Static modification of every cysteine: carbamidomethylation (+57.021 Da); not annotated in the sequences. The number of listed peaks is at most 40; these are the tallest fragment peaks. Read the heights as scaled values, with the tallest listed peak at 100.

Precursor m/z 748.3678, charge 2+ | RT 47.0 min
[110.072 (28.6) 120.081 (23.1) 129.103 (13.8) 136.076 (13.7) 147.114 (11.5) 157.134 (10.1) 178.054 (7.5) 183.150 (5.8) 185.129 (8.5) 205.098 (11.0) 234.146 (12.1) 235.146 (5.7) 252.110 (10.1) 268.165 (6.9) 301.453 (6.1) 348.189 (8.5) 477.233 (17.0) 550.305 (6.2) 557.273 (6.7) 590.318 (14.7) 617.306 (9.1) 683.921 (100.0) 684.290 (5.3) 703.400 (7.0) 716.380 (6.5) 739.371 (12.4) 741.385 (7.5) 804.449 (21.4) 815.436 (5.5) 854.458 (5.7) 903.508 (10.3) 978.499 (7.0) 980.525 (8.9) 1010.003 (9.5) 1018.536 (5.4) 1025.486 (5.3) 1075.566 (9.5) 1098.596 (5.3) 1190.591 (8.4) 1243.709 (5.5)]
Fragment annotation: y1+ = 147.114 | y2+ = 234.146 | y3+ = 348.189 | y4+ = 477.233 | y5+ = 590.318 | y6+ = 703.400 | y7+ = 804.449 | y9+ = 1018.536 | y10+ = 1075.566 | y11+ = 1190.591 | b2+ = 205.098 | y1-H2O+ = 129.103 | precursor-H2O++ = 739.371 | immonium F = 120.081
Putative IDs: {"FGTDGDVTLIENSK": 0.99}
Modifications: none; Molecular formula: C64H102N16O25; Intensity explained: 36%; Bonds covered: 11 of 13; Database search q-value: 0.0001; Source protein: Unconventional myosin-Id (myo1d, E7F9L8); Location: 282-295; Protein's organism: Danio rerio; Order taken from the database: F1-G2, D6-V7

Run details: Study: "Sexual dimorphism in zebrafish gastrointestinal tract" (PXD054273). This one is from Danio rerio. For digestion, trypsin was used. Recorded with HCD fragmentation (instrument: Q Exactive HF).